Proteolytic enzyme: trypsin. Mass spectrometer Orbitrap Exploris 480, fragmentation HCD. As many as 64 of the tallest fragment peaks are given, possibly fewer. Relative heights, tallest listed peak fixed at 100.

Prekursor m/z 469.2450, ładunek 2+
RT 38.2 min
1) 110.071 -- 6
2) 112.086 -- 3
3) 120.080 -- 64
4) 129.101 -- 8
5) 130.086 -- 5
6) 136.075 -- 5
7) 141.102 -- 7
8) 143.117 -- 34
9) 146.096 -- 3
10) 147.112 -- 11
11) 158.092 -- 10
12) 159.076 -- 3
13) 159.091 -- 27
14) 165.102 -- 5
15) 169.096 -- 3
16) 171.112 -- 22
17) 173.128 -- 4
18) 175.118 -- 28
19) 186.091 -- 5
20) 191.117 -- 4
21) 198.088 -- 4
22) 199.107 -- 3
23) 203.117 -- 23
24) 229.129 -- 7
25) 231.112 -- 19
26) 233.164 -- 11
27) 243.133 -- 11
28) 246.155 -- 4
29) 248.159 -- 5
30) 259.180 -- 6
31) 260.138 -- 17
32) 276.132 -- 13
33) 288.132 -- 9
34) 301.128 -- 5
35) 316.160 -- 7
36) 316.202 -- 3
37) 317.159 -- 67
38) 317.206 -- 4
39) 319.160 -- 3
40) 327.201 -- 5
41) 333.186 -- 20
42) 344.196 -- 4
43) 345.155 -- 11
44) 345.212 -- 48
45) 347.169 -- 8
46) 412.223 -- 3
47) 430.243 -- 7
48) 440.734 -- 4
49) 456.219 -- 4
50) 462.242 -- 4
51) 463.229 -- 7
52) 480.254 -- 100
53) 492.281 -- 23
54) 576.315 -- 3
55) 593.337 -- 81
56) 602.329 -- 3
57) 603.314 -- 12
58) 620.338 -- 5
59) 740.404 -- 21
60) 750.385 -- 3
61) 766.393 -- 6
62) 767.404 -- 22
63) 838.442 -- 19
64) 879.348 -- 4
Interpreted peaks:
* 112.086 = Imm-R-NH3
* 120.080 = Imm-F
* 158.092 = y1-NH3
* 159.076 = int. SA
* 175.118 = y1
* 198.088 = b3
* 203.117 = int. T[-18.0106]F-CO
* 229.129 = y2-NH3
* 231.112 = int. T[-18.0106]F
* 246.155 = y2
* 288.132 = int. GT[-18.0106]F
* 316.160 = y3-NH3
* 317.159 = a4
* 333.186 = y3
* 344.196 = int. T[-18.0106]FI
* 345.155 = b4
* 412.223 = y7 2+
* 440.734 = y8 2+
* 462.242 = y4-H2O
* 463.229 = y4-NH3
* 480.254 = y4
* 576.315 = y5-NH3
* 593.337 = y5
* 740.404 = y6
Interpretation: GGT[-18.0106]FIFSAR
How sure: probable, 90%
Modified residues: dehydration on T3 | Molecular formula: C44H64N12O11 | Precursor mass error: -6.7 ppm | Matched intensity: 56% | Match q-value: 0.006 | Stretches of unproven order: none